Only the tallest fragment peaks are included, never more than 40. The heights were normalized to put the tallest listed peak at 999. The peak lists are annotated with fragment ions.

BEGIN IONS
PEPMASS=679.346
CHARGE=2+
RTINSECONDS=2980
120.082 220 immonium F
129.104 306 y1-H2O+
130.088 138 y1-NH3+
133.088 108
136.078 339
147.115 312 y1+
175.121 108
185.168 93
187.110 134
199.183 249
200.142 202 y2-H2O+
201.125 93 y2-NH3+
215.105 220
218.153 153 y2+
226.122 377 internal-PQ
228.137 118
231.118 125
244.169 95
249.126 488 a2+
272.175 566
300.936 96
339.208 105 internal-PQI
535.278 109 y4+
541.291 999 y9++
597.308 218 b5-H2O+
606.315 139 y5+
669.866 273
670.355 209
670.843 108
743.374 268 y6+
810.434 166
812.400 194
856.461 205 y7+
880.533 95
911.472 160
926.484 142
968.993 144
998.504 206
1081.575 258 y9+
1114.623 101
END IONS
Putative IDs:
#1 EFPQIHAWMAK (near certain)
Bond coverage: 7 of 10

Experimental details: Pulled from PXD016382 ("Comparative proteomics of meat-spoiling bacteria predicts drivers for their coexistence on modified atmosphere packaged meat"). Experimental condition: material: bacterial cells; medium: meat simulation medium; time: exponential growth phase. The digest was prepared with trypsin. Data were collected with HCD fragmentation on Q Exactive HF-X.